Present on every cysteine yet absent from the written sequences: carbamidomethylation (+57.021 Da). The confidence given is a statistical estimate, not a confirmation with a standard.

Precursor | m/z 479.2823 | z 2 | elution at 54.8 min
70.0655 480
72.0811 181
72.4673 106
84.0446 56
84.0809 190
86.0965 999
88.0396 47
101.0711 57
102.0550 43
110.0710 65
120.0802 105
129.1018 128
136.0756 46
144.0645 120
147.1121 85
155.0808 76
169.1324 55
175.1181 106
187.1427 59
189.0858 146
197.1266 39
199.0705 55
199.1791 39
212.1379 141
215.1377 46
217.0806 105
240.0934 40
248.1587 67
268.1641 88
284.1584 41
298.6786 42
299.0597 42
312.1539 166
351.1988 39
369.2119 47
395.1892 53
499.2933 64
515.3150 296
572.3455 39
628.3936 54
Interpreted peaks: y1 +K at 147.11 | y2 +T at 248.16 | y5 +PGL at 515.32 | y6 +I at 628.39 | b2 +DT at 217.08 | y1-H2O at 129.10 | b2-H2O at 199.07 | b3-H2O at 312.15 | a1 at 88.04 | a2 at 189.09 | internal-PG at 155.08 | internal-TL-CO at 187.14 | internal-TL-H2O at 197.13 | internal-TL at 215.14 | internal-IPG at 268.16 | internal-PGLT at 369.21 | Imm-P at 70.07 | Imm-K-NH3 at 84.08 | Imm-L/I at 86.10
Putative IDs:
1. DTLIPGLTK (prob. 99%)
Theoretical neutral mass: 956.5542 Da
Mass error: -4.4 ppm
Matched intensity: 68%
Backbone bonds with an ion: 5 of 8
From protein: Aminotransferase (dapL, A0A0K2G7A0)
Organism: Nitrospira moscoviensis
Residues the ladder does not order: D1-T2, P5-L7

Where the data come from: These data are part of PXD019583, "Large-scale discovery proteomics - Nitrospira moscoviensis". Taxon: Nitrospira moscoviensis. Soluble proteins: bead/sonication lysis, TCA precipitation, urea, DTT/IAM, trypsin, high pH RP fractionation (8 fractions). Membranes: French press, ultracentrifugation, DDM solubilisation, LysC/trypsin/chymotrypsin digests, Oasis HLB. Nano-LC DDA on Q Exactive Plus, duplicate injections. Conditions of this sample: run type: fraction series; strain: M-1; genome: NZ_CP011801.1; material: cells; medium: NOB mineral salts medium with nitrite; setting: membrane bioreactor, steady state; extract: soluble protein fraction, high pH reversed-phase fractionated; fraction: high pH fraction 4. Digest: trypsin.